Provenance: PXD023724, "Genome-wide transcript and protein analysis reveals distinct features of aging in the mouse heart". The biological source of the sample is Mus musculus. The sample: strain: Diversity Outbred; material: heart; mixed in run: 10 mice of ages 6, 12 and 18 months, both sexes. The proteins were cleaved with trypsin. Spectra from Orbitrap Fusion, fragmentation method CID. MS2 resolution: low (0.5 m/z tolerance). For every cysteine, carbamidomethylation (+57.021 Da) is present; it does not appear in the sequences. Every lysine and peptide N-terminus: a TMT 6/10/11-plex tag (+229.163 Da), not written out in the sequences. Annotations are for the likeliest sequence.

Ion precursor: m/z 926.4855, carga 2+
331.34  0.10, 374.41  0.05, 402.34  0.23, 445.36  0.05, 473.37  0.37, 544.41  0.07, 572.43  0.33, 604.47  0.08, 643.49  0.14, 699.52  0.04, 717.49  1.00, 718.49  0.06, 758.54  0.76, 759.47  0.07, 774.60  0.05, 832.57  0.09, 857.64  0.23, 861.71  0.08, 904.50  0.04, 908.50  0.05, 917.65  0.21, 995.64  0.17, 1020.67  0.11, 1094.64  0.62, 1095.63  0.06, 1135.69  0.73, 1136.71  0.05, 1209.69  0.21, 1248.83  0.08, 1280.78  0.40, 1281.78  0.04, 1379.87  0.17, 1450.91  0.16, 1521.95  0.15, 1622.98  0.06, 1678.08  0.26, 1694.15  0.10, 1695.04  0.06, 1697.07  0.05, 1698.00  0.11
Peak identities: 604.47 -> y5 | 717.49 -> y6 | 832.57 -> y7 | 995.64 -> y8 | 1094.64 -> y9 | 1209.69 -> y10 | 1280.78 -> y11 | 1379.87 -> y12 | 1450.91 -> y13 | 1521.95 -> y14 | 331.34 -> b1 | 402.34 -> b2 | 473.37 -> b3 | 572.43 -> b4 | 643.49 -> b5 | 758.54 -> b6 | 857.64 -> b7 | 1020.67 -> b8 | 1135.69 -> b9 | 1248.83 -> b10 | 1678.08 -> b14 | 699.52 -> y6-H2O | 374.41 -> a2 | 445.36 -> a3 | 544.41 -> a4 | 917.65 -> prec-H2O^2+ | 718.49 -> y6 isotope | 759.47 -> b6 isotope | 1095.63 -> y9 isotope | 1136.71 -> b9 isotope | 1281.78 -> y11 isotope
Proposed peptides: {"TAAVADVYDISNIDR": 0.99}
Modifications: only the fixed ones | Elemental formula: C77[13C]4H131N20[15N]O28 | Monoisotopic mass: 1850.9577 Da | Error: -0.7 ppm | Matched intensity: 92% | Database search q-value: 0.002 | Source protein: Creatine kinase S-type, mitochondrial (Ckmt2, Q6P8J7) | Location: 361-375 | Observed mass: 1850.956 Da | Order not shown by the fragments: S11-D14